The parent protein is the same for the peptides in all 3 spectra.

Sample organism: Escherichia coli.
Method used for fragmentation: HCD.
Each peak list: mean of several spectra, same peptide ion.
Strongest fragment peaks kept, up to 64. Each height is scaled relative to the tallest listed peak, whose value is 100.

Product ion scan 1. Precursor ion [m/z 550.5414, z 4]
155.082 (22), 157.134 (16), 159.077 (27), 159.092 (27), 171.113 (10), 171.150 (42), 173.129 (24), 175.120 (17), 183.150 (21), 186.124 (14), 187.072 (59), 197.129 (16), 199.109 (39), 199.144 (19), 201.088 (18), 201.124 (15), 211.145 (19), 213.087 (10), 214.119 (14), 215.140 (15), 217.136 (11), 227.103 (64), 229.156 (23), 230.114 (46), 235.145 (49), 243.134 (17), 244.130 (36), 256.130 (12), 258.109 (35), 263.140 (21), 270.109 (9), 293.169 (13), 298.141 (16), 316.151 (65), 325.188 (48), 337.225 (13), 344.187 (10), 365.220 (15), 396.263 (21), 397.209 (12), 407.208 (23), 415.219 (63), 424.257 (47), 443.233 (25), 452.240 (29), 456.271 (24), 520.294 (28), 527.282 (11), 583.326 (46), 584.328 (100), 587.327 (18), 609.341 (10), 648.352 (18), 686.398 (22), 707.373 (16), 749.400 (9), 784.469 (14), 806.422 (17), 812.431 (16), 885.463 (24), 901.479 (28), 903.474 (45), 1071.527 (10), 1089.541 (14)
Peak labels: 175.120 y1 +R, 407.208 y3 +TM, 520.294 y4 +L, 648.352 y5 +Q, 749.400 y6 +T, 806.422 y7 +G, 903.474 y8 +P, 452.240 y8²⁺, 1089.541 y10 +GE, 187.072 b2 +GE, 258.109 b3 +A, 527.282 b6 +IGV, 885.463 y8-H2O, 443.233 y8-H2O²⁺, 159.077 a2, 230.114 a3, 256.130 int(PGT), 397.209 int(IGEP)
Peptide matches:
  GEAIGVIAAQSIGEPGTQLTMR 99%

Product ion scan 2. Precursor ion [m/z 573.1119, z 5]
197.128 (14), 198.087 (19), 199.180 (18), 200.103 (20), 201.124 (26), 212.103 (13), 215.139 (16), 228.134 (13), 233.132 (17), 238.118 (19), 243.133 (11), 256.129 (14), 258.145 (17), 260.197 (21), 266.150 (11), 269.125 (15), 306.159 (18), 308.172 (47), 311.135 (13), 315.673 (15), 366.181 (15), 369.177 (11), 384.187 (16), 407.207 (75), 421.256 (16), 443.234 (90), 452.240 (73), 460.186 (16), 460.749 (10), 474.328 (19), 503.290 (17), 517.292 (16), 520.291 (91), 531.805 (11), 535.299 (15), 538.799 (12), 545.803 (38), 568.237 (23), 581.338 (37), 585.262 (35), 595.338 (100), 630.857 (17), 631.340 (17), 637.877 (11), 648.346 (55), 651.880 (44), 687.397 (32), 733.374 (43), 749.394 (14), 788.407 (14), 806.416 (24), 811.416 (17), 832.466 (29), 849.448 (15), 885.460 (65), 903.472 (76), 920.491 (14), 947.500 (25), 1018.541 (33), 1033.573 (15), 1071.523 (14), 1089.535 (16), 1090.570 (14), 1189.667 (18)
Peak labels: 306.159 y2 +MR, 407.207 y3 +T, 520.291 y4 +L, 648.346 y5 +Q, 749.394 y6 +T, 806.416 y7 +G, 903.472 y8 +P, 452.240 y8²⁺, 1089.535 y10 +GE, 308.172 b3 +GHI, 421.256 b4 +I, 535.299 b5 +N, 849.448 b8 +KGE, 920.491 b9 +A, 460.749 b9²⁺, 1033.573 b10 +I, 517.292 b10²⁺, 545.803 b11²⁺ +G, 1189.667 b12 +V, 595.338 b12²⁺, 651.880 b13²⁺ +I, 687.397 b14²⁺ +A, 315.673 y5-H2O²⁺, 788.407 y7-H2O, 885.460 y8-H2O, 443.234 y8-H2O²⁺, 197.128 int(LT-H2O), 200.103 int(AQ), 201.124 int(SI), 215.139 int(LT), 228.134 int(IN), 238.118 int(PGT-H2O), 256.129 int(PGT), 258.145 int(SIG), 384.187 int(PGTQ)
Peptide matches:
  GHIINKGEAIGVIAAQSIGEPGTQLTMR 99%

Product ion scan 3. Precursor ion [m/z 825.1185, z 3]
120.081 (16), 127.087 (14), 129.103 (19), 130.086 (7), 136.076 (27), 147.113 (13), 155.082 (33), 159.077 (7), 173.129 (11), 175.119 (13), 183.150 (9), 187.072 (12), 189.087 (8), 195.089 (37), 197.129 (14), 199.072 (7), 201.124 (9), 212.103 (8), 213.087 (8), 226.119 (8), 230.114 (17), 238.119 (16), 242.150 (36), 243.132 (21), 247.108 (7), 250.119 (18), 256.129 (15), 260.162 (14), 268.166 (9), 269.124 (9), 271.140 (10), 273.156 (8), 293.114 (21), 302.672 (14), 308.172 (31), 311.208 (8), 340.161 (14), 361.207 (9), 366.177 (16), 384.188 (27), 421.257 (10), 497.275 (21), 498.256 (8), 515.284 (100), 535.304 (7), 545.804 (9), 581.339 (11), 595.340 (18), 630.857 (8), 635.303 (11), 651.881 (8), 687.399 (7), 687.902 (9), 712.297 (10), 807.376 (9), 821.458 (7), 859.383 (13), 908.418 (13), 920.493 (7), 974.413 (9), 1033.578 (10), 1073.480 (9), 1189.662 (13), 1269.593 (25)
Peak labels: 260.162 y2 +QL, 361.207 y3 +T, 515.284 y5 +PG, 195.089 b2 +GH, 308.172 b3 +I, 421.257 b4 +I, 535.304 b5 +N, 920.493 b9, 1033.578 b10 +I, 545.804 b11²⁺ +G, 1189.662 b12 +V, 595.340 b12²⁺, 651.881 b13²⁺ +I, 687.399 b14²⁺ +A, 242.150 y2-H2O, 243.132 y2-NH3, 497.275 y5-H2O, 498.256 y5-NH3, 821.458 b17-H2O²⁺, 238.119 int(PGT-H2O), 256.129 int(PGT), 271.140 int(AAQ), 384.188 int(PGTQ), 687.902 b14²⁺ 13C
Peptide matches:
  GHIINKGEAIGVIAAQSIGEPGTQL 99%

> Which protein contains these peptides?
DNA-directed RNA polymerase subunit beta' (rpoC, P0A8T7).

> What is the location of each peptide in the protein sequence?
GHIINKGEAIGVIAAQSIGEPGTQL (906-930), GHIINKGEAIGVIAAQSIGEPGTQLTMR (906-933), GEAIGVIAAQSIGEPGTQLTMR (912-933).

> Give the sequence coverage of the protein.
covered=28; length=1407 residues; coverage=2%